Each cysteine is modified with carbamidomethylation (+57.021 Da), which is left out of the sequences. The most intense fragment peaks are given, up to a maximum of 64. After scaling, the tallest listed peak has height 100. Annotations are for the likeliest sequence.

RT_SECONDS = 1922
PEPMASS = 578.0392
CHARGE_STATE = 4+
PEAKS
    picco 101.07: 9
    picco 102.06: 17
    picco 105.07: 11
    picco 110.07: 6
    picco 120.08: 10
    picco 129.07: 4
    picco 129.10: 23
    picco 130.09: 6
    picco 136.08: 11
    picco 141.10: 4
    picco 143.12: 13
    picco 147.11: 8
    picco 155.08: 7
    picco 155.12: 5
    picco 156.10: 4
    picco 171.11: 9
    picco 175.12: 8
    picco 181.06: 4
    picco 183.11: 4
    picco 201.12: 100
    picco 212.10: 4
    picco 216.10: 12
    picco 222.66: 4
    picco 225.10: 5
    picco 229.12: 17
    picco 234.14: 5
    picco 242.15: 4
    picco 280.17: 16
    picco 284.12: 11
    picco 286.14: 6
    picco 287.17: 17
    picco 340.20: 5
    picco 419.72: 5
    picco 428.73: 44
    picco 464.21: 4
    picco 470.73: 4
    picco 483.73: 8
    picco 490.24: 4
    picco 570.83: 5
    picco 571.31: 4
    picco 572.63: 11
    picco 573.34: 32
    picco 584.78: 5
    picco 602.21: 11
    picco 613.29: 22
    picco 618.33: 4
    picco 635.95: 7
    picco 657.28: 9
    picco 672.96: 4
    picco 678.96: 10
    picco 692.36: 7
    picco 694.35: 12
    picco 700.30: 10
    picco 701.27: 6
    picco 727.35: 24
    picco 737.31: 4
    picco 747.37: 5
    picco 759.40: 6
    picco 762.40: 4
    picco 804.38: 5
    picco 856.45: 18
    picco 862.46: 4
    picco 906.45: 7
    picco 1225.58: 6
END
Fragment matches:
mz,ion
147.11,y(1) +K
234.14,y(2) +S
573.34,y(5) +PNK
287.17,y(5)^2+
759.40,y(7) +GE
856.45,y(8) +P
428.73,y(8)^2+
229.12,b(2) +DI
286.14,b(3) +G
464.21,b(9)^2+
584.78,b(11)^2+ +LQ
1225.58,b(12) +G
613.29,b(12)^2+
727.35,b(14)^2+ +LD
804.38,b(16)^2+ +PG
129.10,y(1)-H2O
130.09,y(1)-NH3
419.72,y(8)-H2O^2+
201.12,a(2)
143.12,int IG-CO
155.08,int PG
171.11,int IG
212.10,int PN
242.15,int LQ
284.12,int PGE
340.20,int PNK
101.07,immonium Q
102.06,immonium E
110.07,immonium H
Sequences that fit:
* DIGSSSKDHLQGLDPGEPNKSK, very high
PTMs: none; Elemental formula: C96H157N29O37; Calculated monoisotopic mass: 2308.1295 Da; Matched intensity: 64%; Bonds covered: 11 of 21; Protein: G patch domain-containing protein 8 (GPATCH8, Q9UKJ3); Precursor neutral mass: 2308.128 Da

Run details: Species of origin: Homo sapiens. Sample conditions: method: strong cation exchange fractionation; extract: strong cation exchange peptide fraction; fraction: SCX fraction 5. Protein digestion was performed with trypsin. Peptide fragmentation: HCD.